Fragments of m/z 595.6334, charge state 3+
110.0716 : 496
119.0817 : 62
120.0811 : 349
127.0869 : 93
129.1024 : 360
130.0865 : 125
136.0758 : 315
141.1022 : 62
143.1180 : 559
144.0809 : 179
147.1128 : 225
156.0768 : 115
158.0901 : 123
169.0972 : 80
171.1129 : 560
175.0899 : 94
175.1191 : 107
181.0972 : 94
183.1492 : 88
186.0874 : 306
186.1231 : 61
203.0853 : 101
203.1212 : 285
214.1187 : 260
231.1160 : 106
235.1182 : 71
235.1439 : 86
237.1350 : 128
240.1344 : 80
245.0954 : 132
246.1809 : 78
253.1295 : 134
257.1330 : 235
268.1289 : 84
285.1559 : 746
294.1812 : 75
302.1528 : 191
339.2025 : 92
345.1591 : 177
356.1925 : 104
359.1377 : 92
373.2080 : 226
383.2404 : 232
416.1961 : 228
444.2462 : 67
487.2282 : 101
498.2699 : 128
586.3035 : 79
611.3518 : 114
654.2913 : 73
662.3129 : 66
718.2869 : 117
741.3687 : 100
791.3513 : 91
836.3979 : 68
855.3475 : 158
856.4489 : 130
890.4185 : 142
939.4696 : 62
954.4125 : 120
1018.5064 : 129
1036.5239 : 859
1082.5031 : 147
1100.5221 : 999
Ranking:
* VAMVNAVPM[Oxidation]NMLDHVK [75%]
* VAMVNAVPMNM[Oxidation]LDHVK [25%]
These differ only in where the modification sits.
Peak labels (top candidate):
110.0716 : 496 <immonium H>
119.0817 : 62 <n/a>
120.0811 : 349 <n/a>
127.0869 : 93 <n/a>
129.1024 : 360 <y1-H2O>
130.0865 : 125 <y1-NH3>
136.0758 : 315 <n/a>
141.1022 : 62 <n/a>
143.1180 : 559 <a2>
144.0809 : 179 <n/a>
147.1128 : 225 <y1>
156.0768 : 115 <n/a>
158.0901 : 123 <n/a>
169.0972 : 80 <n/a>
171.1129 : 560 <b2>
175.0899 : 94 <n/a>
175.1191 : 107 <n/a>
181.0972 : 94 <n/a>
183.1492 : 88 <n/a>
186.0874 : 306 <n/a>
186.1231 : 61 <n/a>
203.0853 : 101 <n/a>
203.1212 : 285 <n/a>
214.1187 : 260 <n/a>
231.1160 : 106 <n/a>
235.1182 : 71 <n/a>
235.1439 : 86 <n/a>
237.1350 : 128 <n/a>
240.1344 : 80 <n/a>
245.0954 : 132 <n/a>
246.1809 : 78 <y2>
253.1295 : 134 <n/a>
257.1330 : 235 <n/a>
268.1289 : 84 <n/a>
285.1559 : 746 <VNA internal>
294.1812 : 75 <n/a>
302.1528 : 191 <b3>
339.2025 : 92 <n/a>
345.1591 : 177 <MVN internal>
356.1925 : 104 <n/a>
359.1377 : 92 <PM[Oxidation]N internal>
373.2080 : 226 <n/a>
383.2404 : 232 <y3>
416.1961 : 228 <AMVN internal>
444.2462 : 67 <n/a>
487.2282 : 101 <n/a>
498.2699 : 128 <y4>
586.3035 : 79 <b6>
611.3518 : 114 <y5>
654.2913 : 73 <n/a>
662.3129 : 66 <n/a>
718.2869 : 117 <PM[Oxidation]NMLD internal>
741.3687 : 100 <n/a>
791.3513 : 91 <n/a>
836.3979 : 68 <n/a>
855.3475 : 158 <n/a>
856.4489 : 130 <n/a>
890.4185 : 142 <n/a>
939.4696 : 62 <y8-CH4SO>
954.4125 : 120 <n/a>
1018.5064 : 129 <n/a>
1036.5239 : 859 <y9-CH4SO>
1082.5031 : 147 <y9-H2O>
1100.5221 : 999 <y9>

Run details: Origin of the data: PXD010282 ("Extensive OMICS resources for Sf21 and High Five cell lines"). The study covers Spodoptera frugiperda and Trichoplusia ni. The sample: strain: Sf21; material: cells; extract: tryptic peptides, high pH reversed-phase prefractionated; method: MaxQuant Andromeda peak list, HCD FTMS. Proteolytic enzyme: trypsin. Processing: isotope clusters collapsed and converted to charge 1; other peaks left as measured.